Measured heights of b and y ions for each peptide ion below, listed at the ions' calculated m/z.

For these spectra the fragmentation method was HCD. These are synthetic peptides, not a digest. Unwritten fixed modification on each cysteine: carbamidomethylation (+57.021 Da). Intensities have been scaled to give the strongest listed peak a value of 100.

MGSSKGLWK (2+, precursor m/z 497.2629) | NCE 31
147.113/30.0[y1] 189.069/18.0[b2] 276.101/6.0[b3] 333.192/14.0[y2] 359.716/4.0[y6 2+] 363.133/2.0[b4] 403.232/22.0[y7 2+] 431.743/54.0[y8 2+]
446.276/3.0[y3] 491.228/4.0[b5] 503.298/21.0[y4] 548.250/2.0[b6] 631.393/11.0[y5] 661.334/17.0[b7] 718.425/18.0[y6] 805.457/30.0[y7]
847.413/17.0[b8] 862.478/100.0[y8]

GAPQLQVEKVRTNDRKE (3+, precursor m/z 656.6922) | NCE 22
687.378/33.3[y11 2+] 751.408/100.0[y12 2+] 807.950/66.7[y13 2+] 920.505/66.7[y15 2+]

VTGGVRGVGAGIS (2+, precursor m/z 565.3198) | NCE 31
106.050/6.0[y1] 201.123/15.0[b2] 219.134/6.0[y2] 258.145/1.0[b3] 276.155/2.0[y3] 315.166/2.0[b4] 404.214/1.0[y5] 427.746/2.0[b10 2+]
456.257/11.0[b11 2+] 512.799/1.0[b12 2+] 570.336/2.0[b6] 627.357/2.0[b7] 716.405/3.0[y8] 726.426/8.0[b8] 783.447/4.0[b9] 854.484/13.0[b10]
872.495/2.0[y10] 911.506/100.0[b11] 929.516/26.0[y11] 1024.590/6.0[b12] 1030.564/8.0[y12]

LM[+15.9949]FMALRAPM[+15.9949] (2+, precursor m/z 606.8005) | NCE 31
166.053/1.1[y1] 261.127/51.7[b2] 263.106/20.2[y2] 334.143/6.7[y3] 408.195/27.0[b3] 476.741/1.1[y8 2+] 490.244/14.6[y4] 539.236/2.2[b4]
550.258/15.7[y9 2+] 603.328/23.6[y5] 610.273/2.2[b5] 674.365/47.2[y6] 805.406/38.2[y7] 879.458/3.4[b7] 950.495/7.9[b8] 952.474/100.0[y8]
1099.510/2.2[y9]

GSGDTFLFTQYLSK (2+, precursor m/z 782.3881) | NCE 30
145.061/13.0[b2] 147.113/10.0[y1] 202.082/2.0[b3] 234.145/32.0[y2] 317.109/24.0[b4] 347.229/22.0[y3] 418.157/22.0[b5] 510.292/28.0[y4]
565.225/13.0[b6] 638.351/15.0[y5] 678.309/8.0[b7] 739.398/53.0[y6] 825.378/3.0[b8] 886.467/100.0[y7] 926.425/1.0[b9] 999.551/70.0[y8]
1146.619/38.0[y9] 1247.667/14.0[y10] 1362.694/2.0[y11] 1419.715/3.0[y12]